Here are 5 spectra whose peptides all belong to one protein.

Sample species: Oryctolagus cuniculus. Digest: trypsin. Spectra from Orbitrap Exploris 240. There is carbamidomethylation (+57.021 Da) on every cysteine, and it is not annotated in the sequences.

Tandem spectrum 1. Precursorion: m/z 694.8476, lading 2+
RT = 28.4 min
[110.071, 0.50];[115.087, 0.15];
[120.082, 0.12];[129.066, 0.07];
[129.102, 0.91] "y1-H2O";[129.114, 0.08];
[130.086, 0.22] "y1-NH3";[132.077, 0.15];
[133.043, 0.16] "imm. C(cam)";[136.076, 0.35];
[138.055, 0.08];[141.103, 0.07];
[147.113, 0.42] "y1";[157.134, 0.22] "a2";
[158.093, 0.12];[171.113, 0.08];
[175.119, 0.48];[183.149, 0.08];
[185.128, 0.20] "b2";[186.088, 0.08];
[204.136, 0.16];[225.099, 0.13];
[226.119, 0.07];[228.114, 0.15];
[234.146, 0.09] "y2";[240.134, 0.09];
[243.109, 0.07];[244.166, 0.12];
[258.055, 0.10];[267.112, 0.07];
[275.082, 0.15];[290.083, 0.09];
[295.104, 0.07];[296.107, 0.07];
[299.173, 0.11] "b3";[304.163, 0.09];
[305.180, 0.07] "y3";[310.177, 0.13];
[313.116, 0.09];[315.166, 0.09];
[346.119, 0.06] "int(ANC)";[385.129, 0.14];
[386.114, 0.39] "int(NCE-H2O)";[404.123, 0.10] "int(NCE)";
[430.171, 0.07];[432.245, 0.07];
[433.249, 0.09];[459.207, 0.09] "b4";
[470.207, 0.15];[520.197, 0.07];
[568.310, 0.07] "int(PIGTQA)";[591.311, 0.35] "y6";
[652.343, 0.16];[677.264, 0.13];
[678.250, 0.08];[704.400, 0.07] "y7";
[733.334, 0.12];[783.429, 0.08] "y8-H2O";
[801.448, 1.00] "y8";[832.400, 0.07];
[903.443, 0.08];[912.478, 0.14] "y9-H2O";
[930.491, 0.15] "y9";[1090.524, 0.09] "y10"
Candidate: LANCEPIGTQASK
ID confidence: 99%

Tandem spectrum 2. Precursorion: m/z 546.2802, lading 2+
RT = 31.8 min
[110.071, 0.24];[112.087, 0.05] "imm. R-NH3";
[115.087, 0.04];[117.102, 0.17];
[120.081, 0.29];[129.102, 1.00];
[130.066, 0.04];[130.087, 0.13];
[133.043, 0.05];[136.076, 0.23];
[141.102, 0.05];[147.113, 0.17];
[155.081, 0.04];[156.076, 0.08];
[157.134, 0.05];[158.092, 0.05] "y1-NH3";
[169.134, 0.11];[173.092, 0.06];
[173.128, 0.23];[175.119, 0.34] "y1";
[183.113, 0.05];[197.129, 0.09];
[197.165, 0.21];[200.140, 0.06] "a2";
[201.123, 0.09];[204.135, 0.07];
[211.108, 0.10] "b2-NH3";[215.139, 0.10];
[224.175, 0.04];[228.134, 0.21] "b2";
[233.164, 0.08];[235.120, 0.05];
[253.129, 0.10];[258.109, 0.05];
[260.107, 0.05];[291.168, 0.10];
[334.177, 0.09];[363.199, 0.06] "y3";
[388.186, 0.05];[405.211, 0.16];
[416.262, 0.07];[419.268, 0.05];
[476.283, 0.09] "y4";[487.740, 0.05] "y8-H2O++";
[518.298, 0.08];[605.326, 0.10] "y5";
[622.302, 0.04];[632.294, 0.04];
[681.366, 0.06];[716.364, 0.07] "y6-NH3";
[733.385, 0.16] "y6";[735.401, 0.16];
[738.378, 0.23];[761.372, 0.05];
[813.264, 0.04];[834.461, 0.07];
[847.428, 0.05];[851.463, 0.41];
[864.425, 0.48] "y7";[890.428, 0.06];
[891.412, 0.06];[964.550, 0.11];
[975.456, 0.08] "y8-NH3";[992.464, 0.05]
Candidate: VQMQELSTR
ID confidence: 99%
Looks chimeric with: KILGYINSGK, charge 2, m/z 546.82; its peaks: y1 (147.113), y2 (204.135), y3 (291.168), y4 (405.211), y7 (738.378), y8 (851.463), y9 (964.550)

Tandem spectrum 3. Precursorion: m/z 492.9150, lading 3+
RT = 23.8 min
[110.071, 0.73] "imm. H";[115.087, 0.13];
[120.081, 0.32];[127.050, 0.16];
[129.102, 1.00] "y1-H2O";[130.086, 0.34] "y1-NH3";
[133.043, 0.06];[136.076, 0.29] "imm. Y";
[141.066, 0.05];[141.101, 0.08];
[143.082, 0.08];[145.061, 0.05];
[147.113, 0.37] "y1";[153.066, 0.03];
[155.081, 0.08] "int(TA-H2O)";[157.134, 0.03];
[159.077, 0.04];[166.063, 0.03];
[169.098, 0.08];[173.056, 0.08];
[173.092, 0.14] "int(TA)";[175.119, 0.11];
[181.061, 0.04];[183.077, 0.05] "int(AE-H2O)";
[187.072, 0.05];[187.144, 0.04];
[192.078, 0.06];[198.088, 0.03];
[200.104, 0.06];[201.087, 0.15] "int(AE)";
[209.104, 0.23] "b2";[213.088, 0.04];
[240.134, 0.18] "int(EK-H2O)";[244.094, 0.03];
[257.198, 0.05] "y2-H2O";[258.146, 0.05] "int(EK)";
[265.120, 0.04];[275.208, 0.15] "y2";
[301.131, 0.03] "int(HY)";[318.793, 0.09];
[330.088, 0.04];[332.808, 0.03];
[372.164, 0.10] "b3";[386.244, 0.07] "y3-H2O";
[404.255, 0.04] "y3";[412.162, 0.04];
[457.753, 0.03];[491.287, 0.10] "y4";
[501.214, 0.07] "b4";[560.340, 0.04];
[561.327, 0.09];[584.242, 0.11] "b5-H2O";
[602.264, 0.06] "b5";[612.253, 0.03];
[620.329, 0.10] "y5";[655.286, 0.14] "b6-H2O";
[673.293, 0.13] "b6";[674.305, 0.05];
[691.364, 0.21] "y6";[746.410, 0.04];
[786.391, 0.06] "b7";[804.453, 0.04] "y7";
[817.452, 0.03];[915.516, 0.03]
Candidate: AHYETALAESEKK
ID confidence: 99%

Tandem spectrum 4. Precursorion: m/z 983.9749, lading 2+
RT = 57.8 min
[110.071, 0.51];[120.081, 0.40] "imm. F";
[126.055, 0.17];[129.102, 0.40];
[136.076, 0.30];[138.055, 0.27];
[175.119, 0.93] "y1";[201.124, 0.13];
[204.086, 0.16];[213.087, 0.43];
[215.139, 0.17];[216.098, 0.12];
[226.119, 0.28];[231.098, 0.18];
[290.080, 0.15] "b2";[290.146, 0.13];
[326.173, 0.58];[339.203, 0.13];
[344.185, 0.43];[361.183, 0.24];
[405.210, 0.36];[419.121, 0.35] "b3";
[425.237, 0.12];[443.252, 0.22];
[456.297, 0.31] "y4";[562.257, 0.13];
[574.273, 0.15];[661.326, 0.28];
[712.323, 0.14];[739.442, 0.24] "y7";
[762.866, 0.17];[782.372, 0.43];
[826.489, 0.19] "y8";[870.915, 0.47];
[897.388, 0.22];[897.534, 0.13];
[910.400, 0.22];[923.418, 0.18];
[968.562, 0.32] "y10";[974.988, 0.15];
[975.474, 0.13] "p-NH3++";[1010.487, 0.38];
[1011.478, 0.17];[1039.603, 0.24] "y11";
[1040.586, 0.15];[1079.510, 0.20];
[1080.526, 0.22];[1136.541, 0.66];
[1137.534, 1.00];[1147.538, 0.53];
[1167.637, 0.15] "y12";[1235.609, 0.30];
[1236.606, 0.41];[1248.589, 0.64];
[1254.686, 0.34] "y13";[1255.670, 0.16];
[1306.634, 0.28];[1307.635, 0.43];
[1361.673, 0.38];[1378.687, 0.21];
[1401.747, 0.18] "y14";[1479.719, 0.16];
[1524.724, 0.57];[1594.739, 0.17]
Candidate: CEEFFSQAAASPSVPALR
ID confidence: 99%
Looks chimeric with: GTGGVDTAAVGGVFDVSNADR, charge 2, m/z 982.97; its peaks: b3 (216.098), y2 (290.146), y3 (361.183), y5 (562.257), y6 (661.326), y8 (923.418), y10 (1079.510), y12 (1235.609), y13 (1306.634)

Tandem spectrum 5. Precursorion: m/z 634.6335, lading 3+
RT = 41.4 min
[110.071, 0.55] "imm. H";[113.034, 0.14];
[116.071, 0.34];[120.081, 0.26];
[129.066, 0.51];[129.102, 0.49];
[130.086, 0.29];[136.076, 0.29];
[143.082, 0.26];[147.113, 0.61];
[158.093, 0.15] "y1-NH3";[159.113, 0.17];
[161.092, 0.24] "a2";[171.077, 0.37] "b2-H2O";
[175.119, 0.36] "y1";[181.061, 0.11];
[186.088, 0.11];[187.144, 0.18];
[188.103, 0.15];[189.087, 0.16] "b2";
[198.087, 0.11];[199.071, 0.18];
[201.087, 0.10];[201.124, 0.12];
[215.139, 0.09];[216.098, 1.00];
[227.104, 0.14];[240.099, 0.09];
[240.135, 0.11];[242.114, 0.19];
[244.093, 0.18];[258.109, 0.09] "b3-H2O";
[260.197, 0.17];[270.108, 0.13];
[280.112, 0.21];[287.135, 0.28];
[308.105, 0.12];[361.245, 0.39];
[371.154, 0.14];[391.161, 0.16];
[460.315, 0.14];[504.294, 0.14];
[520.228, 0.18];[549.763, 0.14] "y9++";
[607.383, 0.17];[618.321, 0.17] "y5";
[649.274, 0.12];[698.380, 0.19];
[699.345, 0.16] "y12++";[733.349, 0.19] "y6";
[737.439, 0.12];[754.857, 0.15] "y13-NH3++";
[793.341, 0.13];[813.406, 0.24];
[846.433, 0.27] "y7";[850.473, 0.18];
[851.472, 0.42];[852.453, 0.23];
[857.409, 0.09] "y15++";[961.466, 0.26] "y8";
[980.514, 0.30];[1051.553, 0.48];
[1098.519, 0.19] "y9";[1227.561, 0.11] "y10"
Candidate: STSTQGLEHDLDEVNTR
ID confidence: 99%
Looks chimeric with: TNAENEFVTIK, charge 2, m/z 633.32; its peaks: y1 (147.113), b2 (216.098), y2 (260.197), b3 (287.135), y3 (361.245), y4 (460.315), y5 (607.383), y7 (850.473)

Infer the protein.
Dystonin (DST, G1T6S4).